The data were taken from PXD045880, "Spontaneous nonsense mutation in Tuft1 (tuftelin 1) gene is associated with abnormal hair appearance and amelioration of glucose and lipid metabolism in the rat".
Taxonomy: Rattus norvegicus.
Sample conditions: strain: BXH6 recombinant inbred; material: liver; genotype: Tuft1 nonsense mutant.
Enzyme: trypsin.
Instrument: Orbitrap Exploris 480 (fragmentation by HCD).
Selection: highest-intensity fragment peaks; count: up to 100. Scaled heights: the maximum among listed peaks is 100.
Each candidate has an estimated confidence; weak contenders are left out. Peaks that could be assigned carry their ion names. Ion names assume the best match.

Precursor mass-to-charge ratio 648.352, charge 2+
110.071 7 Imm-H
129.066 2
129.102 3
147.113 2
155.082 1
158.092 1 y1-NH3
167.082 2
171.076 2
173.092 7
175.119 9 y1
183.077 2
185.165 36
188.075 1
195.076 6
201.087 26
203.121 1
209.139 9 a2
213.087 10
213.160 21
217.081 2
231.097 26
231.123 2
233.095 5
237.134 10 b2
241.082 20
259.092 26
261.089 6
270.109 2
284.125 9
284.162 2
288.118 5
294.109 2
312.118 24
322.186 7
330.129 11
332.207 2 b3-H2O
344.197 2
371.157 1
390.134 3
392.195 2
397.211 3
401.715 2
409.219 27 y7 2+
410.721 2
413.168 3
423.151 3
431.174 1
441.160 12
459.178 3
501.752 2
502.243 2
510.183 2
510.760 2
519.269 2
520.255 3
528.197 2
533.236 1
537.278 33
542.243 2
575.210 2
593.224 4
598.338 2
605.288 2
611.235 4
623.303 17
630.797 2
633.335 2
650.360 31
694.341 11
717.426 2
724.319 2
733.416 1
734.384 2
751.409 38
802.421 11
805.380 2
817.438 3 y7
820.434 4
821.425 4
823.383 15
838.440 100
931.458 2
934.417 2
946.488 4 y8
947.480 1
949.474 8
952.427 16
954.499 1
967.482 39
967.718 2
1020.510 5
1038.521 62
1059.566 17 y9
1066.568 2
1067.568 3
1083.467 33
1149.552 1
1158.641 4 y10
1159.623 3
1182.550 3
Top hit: HVLETEVAELR, probability 90%
Modifications: none; Calculated monoisotopic mass: 1294.6881 Da; Backbone bonds with an ion: 5 of 10; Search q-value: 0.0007; Observed mass: 1294.689 Da